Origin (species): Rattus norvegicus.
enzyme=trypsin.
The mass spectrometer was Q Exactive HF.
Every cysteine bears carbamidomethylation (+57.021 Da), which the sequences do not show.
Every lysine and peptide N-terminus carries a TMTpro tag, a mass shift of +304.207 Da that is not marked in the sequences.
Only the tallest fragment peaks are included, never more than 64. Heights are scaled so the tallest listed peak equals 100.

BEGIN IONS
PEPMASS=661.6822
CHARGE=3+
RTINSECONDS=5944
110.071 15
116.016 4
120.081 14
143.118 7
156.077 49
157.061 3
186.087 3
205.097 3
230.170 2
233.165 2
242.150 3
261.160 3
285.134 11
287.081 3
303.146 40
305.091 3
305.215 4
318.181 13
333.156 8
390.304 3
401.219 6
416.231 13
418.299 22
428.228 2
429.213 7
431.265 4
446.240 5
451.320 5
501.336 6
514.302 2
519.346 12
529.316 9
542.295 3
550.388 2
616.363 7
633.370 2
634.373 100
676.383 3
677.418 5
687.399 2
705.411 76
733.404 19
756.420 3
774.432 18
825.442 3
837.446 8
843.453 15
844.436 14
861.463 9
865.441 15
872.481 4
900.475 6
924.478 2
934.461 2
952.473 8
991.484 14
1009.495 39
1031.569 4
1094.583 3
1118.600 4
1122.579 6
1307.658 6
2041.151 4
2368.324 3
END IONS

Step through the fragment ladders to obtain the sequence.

Neutral mass 1982.025 Da (precursor m/z 661.6822, 3+).

Stepping through the y ions from the C-terminus, beginning from water plus a proton (19.018):
y1 156.077: +137.059 = H
y2 303.146: +147.069 = F
y3 416.231: +113.085 = L/I
y4 529.316: +113.085 = L/I
y5 676.383: +147.067 = F
y6 733.404: +57.021 = G
y7 861.463: +128.059 = Q
y9 1031.569: +170.106 = tentatively A + V, or G + L/I, order unknown
y10 1118.600: +87.031 = S
Subtracting the last y ion from MH+: 864.43 = a gap of unknown composition

For the b series, read from the N-terminus and start from a proton (1.007):
b1 418.299: +417.292 = L/I with the terminal +304.21
b2 519.346: +101.047 = T
b3 634.373: +115.027 = D
b4 705.411: +71.038 = A
b5 865.441: +160.030 = C(+57.02)
b6 952.473: +87.032 = S
b7 1009.495: +57.022 = G
b8 1122.579: +113.084 = L/I
b10 1307.658: +185.079 = tentatively A + N, or G + Q, order unknown

LTDACSGLQGFLIFH matches; calculated mass 1982.026 Da. The masses do not tell L from I, so that choice is not read from the ladders.

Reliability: 0.99
Matched peaks:
* 156.08 = y1
* 303.15 = y2
* 416.23 = y3
* 529.32 = y4
* 676.38 = y5
* 733.40 = y6
* 861.46 = y7
* 1031.57 = y9
* 1118.60 = y10
* 418.30 = b1
* 519.35 = b2
* 634.37 = b3
* 705.41 = b4
* 865.44 = b5
* 952.47 = b6
* 1009.50 = b7
* 1122.58 = b8
* 1307.66 = b10
* 285.13 = y2-H2O
* 844.44 = y7-NH3
* 501.34 = b2-H2O
* 616.36 = b3-H2O
* 687.40 = b4-H2O
* 934.46 = b6-H2O
* 991.48 = b7-H2O
* 390.30 = a1
* 677.42 = a4
* 837.45 = a5
* 924.48 = a6
* 1094.58 = a8
* 186.09 = internal-QG
* 205.10 = internal-GF
* 233.17 = internal-FL-CO
* 242.15 = internal-LQ
* 261.16 = internal-FL
* 287.08 = internal-CSG-H2O
* 305.09 = internal-CSG
* 318.18 = internal-GFL
* 333.16 = internal-QGF
* 431.27 = internal-GFLI
* 446.24 = internal-LQGF
* 110.07 = imm(H)
* 120.08 = imm(F)
* 305.22 = intact tag